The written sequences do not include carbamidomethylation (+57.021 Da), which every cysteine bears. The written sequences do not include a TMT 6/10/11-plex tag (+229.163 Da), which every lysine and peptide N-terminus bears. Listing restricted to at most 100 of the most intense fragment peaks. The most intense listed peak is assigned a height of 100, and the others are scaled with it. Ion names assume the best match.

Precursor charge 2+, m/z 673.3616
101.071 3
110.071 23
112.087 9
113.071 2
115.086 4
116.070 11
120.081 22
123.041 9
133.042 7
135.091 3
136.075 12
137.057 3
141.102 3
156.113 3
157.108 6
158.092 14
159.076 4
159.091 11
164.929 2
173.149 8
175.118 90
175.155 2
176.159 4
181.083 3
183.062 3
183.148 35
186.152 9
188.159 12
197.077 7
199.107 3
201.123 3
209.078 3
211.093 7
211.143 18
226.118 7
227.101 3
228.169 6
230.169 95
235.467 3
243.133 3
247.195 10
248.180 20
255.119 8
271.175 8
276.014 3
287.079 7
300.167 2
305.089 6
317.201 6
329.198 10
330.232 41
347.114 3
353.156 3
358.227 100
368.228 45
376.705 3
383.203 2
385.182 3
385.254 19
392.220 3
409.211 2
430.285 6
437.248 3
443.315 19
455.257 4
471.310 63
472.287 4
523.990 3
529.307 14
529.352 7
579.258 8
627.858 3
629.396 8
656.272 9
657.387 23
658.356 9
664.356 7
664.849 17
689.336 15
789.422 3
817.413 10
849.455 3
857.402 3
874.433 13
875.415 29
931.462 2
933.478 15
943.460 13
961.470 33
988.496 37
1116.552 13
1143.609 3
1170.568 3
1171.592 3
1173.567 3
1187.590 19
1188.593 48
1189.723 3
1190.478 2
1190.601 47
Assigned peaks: 175.118 -> y1 | 385.254 -> y3 | 472.287 -> y4 | 529.307 -> y5 | 689.336 -> y6 | 875.415 -> y7 | 988.496 -> y8 | 358.227 -> b1 | 471.310 -> b2 | 657.387 -> b3 | 817.413 -> b4 | 874.433 -> b5 | 961.470 -> b6 | 157.108 -> y1-H2O | 158.092 -> y1-NH3 | 271.175 -> y2-NH3 | 368.228 -> y3-NH3 | 455.257 -> y4-NH3 | 943.460 -> b6-H2O | 330.232 -> a1 | 443.315 -> a2 | 629.396 -> a3 | 789.422 -> a4 | 933.478 -> a6 | 664.356 -> parent-H2O^2+ | 664.849 -> parent-NH3^2+ | 183.148 -> int PI-CO | 211.143 -> int PI | 287.079 -> int CGS-H2O | 300.167 -> int IW | 305.089 -> int CGS | 347.114 -> int WC | 101.071 -> imm. Q | 112.087 -> imm. R-NH3 | 133.042 -> imm. C(cam) | 159.091 -> imm. W | 230.169 -> cleaved tag
Likeliest peptide: QIWCGSPIR, 0.99
Elemental formula: C57[13C]4H97N16[15N]O15S
Theoretical neutral mass: 1344.7175 Da
Bonds covered: 7 of 8
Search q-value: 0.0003
Species: Mus musculus
Neutral mass: 1344.709 Da
Stretches of unproven order: P7-I8

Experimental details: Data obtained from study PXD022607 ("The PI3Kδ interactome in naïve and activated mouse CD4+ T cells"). The specimen is from Mus musculus. Affinity purification of biotin-tagged PI3K p110δ from primary mouse CD4+ T cells, compared with control purifications from BirA-only mice, identifies the p110δ interactome. Purifications from unstimulated and TCR-stimulated cells were compared, and the interactome of naïve CD4+ T cells was compared with that of IL-2-expanded T cell blasts. Three independent experiments were TMT10plex-labelled and pooled. Conditions of this sample: material: CD4+ T cell blasts; extract: streptavidin affinity purification; mixed: p110δ-AviTag vs control pull-down, unstimulated vs TCR-stimulated. Proteins were cut into peptides with trypsin. Run on Q Exactive Plus, fragmented with HCD.